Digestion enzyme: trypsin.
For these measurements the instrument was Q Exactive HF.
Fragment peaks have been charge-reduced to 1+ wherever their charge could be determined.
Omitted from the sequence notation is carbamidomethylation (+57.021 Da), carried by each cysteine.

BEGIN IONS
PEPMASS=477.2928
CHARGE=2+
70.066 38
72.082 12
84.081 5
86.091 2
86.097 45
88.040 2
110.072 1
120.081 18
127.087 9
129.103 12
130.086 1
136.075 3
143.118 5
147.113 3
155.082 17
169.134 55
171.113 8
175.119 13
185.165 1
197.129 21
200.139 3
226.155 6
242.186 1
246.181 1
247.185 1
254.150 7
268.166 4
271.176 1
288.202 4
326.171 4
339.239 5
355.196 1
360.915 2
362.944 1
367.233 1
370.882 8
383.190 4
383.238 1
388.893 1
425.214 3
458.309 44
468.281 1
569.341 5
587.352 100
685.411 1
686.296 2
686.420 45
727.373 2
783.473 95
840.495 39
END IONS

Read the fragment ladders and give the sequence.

For the precursor at m/z 477.2928 in charge state 2+, the neutral mass is 952.571 Da.

Reading from the C-terminal end, the y series starts at water plus a proton (19.018):
y1 175.119: +156.101 = R
y2 288.202: +113.083 = L/I
y4 458.309: +170.107 = a gap consistent with A + V, or G + L/I
y5 587.352: +129.043 = E
y6 686.420: +99.068 = V
y7 783.473: +97.053 = P
y8 840.495: +57.022 = G
MH+ - last y ion: 113.08 = L/I

For the b series, read from the N-terminus and start from a proton (1.007):
b2 171.113: +170.106 = a gap consistent with A + V, or G + L/I
b3 268.166: +97.053 = P
b4 367.233: +99.067 = V

From these steps alone: LGPVE<170.107>LR. Each L may be isoleucine.

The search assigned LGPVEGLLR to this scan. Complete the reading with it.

The gap of 170.107 is GL, calculated 170.106.
Its calculated mass is 952.571 Da, and the precursor gives 952.571.

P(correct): 0.99
Peaks accounted for:
imm P: 70.066
imm V: 72.082
imm L/I: 86.097
int GP-CO: 127.087
a2: 143.118
int GP: 155.082
int PV-CO: 169.134
b2: 171.113
y1: 175.119
int PV: 197.129
int GPV: 254.150
b3: 268.166
y2-NH3: 271.176
y2: 288.202
int PVE: 326.171
a4: 339.239
b4: 367.233
int GPVE: 383.190
y7-H2O^2+: 383.238
y4: 458.309
y5-H2O: 569.341
y5: 587.352
y6: 686.420
y7: 783.473
y8: 840.495